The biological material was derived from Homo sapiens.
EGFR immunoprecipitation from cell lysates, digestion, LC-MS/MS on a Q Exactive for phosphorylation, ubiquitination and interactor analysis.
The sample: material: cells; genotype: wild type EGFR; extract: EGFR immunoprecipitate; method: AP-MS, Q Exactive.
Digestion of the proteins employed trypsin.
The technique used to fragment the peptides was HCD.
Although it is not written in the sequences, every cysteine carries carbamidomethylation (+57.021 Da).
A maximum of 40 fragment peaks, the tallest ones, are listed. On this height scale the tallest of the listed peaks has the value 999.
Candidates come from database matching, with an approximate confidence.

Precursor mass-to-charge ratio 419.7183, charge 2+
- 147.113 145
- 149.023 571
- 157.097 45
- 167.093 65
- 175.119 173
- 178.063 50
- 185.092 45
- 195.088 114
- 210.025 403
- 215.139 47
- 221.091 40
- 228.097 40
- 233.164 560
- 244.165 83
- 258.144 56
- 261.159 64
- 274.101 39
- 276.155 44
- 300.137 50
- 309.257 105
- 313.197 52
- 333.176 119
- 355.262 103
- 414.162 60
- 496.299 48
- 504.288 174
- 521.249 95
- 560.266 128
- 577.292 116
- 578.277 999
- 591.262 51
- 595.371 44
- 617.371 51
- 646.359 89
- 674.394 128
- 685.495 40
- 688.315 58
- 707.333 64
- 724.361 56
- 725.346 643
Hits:
- LFGTSGQ[Deamidated]K	0.99
Molecular formula: C37H59N9O13
Monoisotopic mass: 837.4232 Da
Bond coverage: 5 of 7
Source protein: Epidermal growth factor receptor (EGFR, P00533)
Organism: Homo sapiens
Observed mass: 837.422 Da
Stretches of unproven order: G3-S5
Explained peaks: 147.113 y1, 276.155 y2, 333.176 y3, 578.277 y6, 725.346 y7, 261.159 b2, 258.144 y2-H2O, 560.266 y6-H2O, 707.333 y7-H2O, 233.164 a2, 274.101 SGQ[Deamidated] internal